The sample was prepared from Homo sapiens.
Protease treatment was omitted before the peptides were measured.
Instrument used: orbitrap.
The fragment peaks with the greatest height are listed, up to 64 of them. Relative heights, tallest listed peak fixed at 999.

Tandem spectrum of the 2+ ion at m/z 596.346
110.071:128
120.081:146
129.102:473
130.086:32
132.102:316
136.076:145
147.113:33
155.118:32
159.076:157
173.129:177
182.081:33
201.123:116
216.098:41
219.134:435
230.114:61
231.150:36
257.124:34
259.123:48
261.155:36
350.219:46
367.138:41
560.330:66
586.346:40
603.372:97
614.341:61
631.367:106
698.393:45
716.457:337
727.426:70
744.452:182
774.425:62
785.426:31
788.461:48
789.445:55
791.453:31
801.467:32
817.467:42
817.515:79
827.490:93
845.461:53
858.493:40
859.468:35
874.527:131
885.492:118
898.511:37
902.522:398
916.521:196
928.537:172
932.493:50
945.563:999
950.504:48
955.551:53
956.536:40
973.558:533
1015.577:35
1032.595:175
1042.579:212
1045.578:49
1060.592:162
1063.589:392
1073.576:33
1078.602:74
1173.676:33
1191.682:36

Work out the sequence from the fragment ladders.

Neutral precursor mass: 1190.677 Da, from m/z 596.346 at charge 2+.

The y-ion series, read from the C-terminus, with a start of 19.018 (water plus a proton):
y1 132.102: +113.084 = L/I
y2 219.134: +87.032 = S
y? 788.461: +569.327 = a stretch that the mass alone does not identify
y? 916.521: +128.060 = Q
y? 1063.589: +147.068 = F
From the final y ion to the whole peptide (MH+): 128.10 = K

b ions, from the N-terminus, starting at a proton (1.007):
b? 560.330: +559.323 = a stretch that the mass alone does not identify
b? 631.367: +71.037 = A
b? 744.452: +113.085 = L/I
b? 902.522: +158.070 = a gap that fits A + S, or G + T (order open)
b? 973.558: +71.036 = A
b? 1060.592: +87.034 = S
From the final b ion to the whole peptide (MH+ minus water): 113.08 = L/I

From b 560.330, y 788.461 and the neutral mass: 156.10 = R

Sequence with mass gaps: KFQRAL<gap 158.070>ASL. Each L may be isoleucine.

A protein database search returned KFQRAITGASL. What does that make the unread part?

- TG: calculated 158.069, observed 158.070
Peptide mass: 1190.677 Da (calculated).

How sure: secure, 99%
Ion assignments: {"120.081": "immonium F", "132.102": "y1", "159.076": "internal-TG", "201.123": "y2-18", "216.098": "internal-GAS", "219.134": "y2", "230.114": "internal-TGA", "560.330": "b4", "603.372": "a5", "614.341": "b5-17", "631.367": "b5", "716.457": "a6", "727.426": "b6-17", "744.452": "b6", "788.461": "y8", "827.490": "b7-18", "874.527": "a8", "885.492": "b8-17", "898.511": "y9-18", "902.522": "b8", "916.521": "y9", "945.563": "a9", "955.551": "b9-18", "956.536": "b9-17", "973.558": "b9", "1032.595": "a10", "1042.579": "b10-18", "1045.578": "y10-18", "1060.592": "b10", "1063.589": "y10", "1191.682": "precursor"}